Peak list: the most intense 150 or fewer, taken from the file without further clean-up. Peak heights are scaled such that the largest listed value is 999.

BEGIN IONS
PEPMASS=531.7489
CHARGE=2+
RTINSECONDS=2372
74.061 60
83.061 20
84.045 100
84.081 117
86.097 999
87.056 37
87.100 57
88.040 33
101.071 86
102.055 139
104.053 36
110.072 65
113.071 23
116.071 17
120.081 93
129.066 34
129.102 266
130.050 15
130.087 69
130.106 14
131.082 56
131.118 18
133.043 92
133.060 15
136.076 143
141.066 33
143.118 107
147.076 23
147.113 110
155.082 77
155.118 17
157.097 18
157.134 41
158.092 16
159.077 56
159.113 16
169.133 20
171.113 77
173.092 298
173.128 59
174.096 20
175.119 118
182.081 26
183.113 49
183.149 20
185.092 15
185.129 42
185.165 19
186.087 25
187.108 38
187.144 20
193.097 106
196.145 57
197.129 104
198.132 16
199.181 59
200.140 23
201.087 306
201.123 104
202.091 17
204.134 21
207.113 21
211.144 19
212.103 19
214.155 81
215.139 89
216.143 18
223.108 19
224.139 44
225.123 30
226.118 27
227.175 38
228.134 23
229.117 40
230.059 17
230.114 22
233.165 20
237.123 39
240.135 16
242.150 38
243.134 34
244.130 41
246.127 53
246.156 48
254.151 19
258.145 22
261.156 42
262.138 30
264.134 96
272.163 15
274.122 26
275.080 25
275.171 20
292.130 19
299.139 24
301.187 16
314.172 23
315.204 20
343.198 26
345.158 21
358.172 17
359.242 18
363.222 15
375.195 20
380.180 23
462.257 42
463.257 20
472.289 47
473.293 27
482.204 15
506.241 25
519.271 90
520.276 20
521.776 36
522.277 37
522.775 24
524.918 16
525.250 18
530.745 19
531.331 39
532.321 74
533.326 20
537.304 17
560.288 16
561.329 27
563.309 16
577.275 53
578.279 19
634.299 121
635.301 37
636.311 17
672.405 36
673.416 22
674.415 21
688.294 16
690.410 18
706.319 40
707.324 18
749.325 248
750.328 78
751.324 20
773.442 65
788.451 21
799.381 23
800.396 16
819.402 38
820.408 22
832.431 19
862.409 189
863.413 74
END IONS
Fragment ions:
| m/z | ion |
|---|---|
| 175.119 | y1 |
| 246.156 | y2 |
| 359.242 | y3 |
| 519.271 | y4 |
| 634.299 | y5 |
| 749.325 | y6 |
| 862.409 | y7 |
| 201.087 | b2 |
| 314.172 | b3 |
| 158.092 | y1-NH3 |
| 173.092 | a2 |
| 345.158 | internal-C(cam)LA |
| 84.045 | immonium E-H2O |
| 86.097 | immonium L/I |
| 88.040 | immonium D |
| 102.055 | immonium E |
| 133.043 | immonium C(cam) |
| 87.100 | immonium L/I M+1 |
| 174.096 | a2 M+1 |
| 202.091 | b2 M+1 |
| 520.276 | y4 M+1 |
| 635.301 | y5 M+1 |
| 750.328 | y6 M+1 |
| 751.324 | y6 M+2 |
| 863.413 | y7 M+1 |
Likeliest peptide: AEIDDC(cam)LAR, high, 99%
Elemental formula: C42H71N13O17S; Error: +2.0 ppm; Protein's organism: Giardia intestinalis; Measured neutral mass: 1061.483 Da; Residues the ladder does not order: A1-E2

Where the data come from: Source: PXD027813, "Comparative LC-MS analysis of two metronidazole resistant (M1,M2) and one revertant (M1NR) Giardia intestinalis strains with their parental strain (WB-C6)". The sample under study is from Giardia lamblia ATCC 50803. Recorded for this sample: material: trophozoite cells; medium: TYI-S-33; strain: WB-C6; genotype: parental, metronidazole sensitive. For digestion, trypsin was used. MS2 spectra: HCD, acquired on Q Exactive Plus.